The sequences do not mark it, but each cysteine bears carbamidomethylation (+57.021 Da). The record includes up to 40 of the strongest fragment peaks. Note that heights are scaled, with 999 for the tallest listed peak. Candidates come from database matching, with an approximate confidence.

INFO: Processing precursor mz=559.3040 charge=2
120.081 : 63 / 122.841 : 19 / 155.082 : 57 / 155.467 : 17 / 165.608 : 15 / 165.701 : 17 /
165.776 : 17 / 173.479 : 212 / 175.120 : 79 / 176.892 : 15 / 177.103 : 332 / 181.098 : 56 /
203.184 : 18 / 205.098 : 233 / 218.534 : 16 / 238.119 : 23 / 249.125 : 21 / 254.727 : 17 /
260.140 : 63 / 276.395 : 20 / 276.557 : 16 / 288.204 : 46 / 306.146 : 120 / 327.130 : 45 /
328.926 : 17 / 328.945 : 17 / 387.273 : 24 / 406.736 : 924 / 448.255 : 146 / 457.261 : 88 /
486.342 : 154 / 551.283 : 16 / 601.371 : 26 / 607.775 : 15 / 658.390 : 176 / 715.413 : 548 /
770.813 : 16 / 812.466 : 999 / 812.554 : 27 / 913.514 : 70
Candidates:
1) GFTPGGDVVIR (confidence 0.99)
Elemental formula: C50H80N14O15 | Theoretical neutral mass: 1116.5928 Da | Precursor mass error: +0.6 ppm | Share of listed intensity explained: 87% | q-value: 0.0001 | Organism: Nitratidesulfovibrio vulgaris
Identified fragments:
120.081 : 63 imm F / 122.841 : 19 ? / 155.082 : 57 internal PG / 155.467 : 17 ? / 165.608 : 15 ? / 165.701 : 17 ? /
165.776 : 17 ? / 173.479 : 212 ? / 175.120 : 79 y1 / 176.892 : 15 ? / 177.103 : 332 a2 / 181.098 : 56 ? /
203.184 : 18 ? / 205.098 : 233 b2 / 218.534 : 16 ? / 238.119 : 23 ? / 249.125 : 21 internal FT / 254.727 : 17 ? /
260.140 : 63 ? / 276.395 : 20 ? / 276.557 : 16 ? / 288.204 : 46 y2 / 306.146 : 120 b3 / 327.130 : 45 internal PGGD /
328.926 : 17 ? / 328.945 : 17 ? / 387.273 : 24 y3 / 406.736 : 924 y8(2+) / 448.255 : 146 y9-H2O(2+) / 457.261 : 88 y9(2+) /
486.342 : 154 y4 / 551.283 : 16 ? / 601.371 : 26 y5 / 607.775 : 15 ? / 658.390 : 176 y6 / 715.413 : 548 y7 /
770.813 : 16 ? / 812.466 : 999 y8 / 812.554 : 27 ? / 913.514 : 70 y9

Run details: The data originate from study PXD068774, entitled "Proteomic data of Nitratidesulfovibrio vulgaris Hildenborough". Derived from Nitratidesulfovibrio vulgaris str. Hildenborough. Sample conditions: strain: Hildenborough DSM 644; material: whole cell pellet; treatment: no sulfamethoxazole; dose: 0 µM; medium: hydrogen, acetate, sulfate; time: day 31, late stationary phase; extract: tryptic digest of crude extract. The protease here was trypsin. These are HCD spectra acquired on Orbitrap Fusion.